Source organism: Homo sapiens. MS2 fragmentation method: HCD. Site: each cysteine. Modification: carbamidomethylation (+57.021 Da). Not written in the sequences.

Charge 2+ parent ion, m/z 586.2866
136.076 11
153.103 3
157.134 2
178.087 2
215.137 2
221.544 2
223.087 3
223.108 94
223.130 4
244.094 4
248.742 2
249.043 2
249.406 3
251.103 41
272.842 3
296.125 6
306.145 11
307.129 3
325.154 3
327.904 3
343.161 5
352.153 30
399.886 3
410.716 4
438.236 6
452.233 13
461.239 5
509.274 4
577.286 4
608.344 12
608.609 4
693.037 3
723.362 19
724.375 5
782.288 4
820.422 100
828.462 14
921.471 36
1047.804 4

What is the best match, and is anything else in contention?
SYTPDVAFGSK
Estimated probability: 99%
Not ruled out: none found

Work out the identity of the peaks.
[(136.076, "immonium Y"), (223.108, "a2"), (251.103, "b2"), (352.153, "b3"), (410.716, "y8++"), (438.236, "y4"), (452.233, "y9-H2O++"), (461.239, "y9++"), (509.274, "y5"), (577.286, "precursor-H2O++"), (608.344, "y6"), (723.362, "y7"), (820.422, "y8"), (921.471, "y9")]

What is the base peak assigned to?
m/z 820.422 corresponds to y8, i.e. the last 8 residues (PDVAFGSK), charge 1+.

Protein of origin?
Sentrin-specific protease 1 (SENP1, Q9P0U3), residues 274 to 284.

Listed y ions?
y4, y5, y6, y7, y8 and y9.

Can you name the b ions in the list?
b2 and b3.